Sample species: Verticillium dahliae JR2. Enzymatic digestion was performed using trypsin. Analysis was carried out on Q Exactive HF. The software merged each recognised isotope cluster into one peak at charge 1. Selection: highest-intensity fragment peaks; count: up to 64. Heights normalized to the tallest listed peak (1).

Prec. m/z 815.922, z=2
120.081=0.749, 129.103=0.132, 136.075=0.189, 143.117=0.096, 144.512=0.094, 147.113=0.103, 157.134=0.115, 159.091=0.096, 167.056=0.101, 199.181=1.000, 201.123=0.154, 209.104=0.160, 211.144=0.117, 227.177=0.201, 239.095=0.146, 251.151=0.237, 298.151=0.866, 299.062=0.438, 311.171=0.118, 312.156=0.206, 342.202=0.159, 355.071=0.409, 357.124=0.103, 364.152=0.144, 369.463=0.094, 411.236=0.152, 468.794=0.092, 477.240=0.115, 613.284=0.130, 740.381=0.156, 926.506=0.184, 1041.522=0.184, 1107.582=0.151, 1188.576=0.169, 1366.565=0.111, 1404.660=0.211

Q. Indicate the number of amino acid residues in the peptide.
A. A total of 15 residues.

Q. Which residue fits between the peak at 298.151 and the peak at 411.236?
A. The spacing comes out at 113.085. That corresponds to leucine or isoleucine (L/I), residue mass 113.084.

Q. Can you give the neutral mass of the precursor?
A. 1629.829 Da [(m/z − 1.00728) × 2].

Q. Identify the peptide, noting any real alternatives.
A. ILDTFDSVETVIHAA (0.99)

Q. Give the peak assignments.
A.
- Imm-F, 120.081
- a2, 199.181
- int. TV, 201.123
- int. HA, 209.104
- b2, 227.177
- int. IH, 251.151
- y3, 298.151
- b3, 342.202
- int. DTF, 364.152
- y4, 411.236
- y7, 740.381
- y9, 926.506
- y10, 1041.522
- y11, 1188.576
- y13, 1404.660

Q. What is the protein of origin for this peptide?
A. PCI domain-containing protein (VDGE_02329, A0A444RL32), residues 165 to 179; it is shared, with other genes numbering 1.

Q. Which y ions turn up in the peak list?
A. y3, y4, y7, y9, y10, y11 and y13.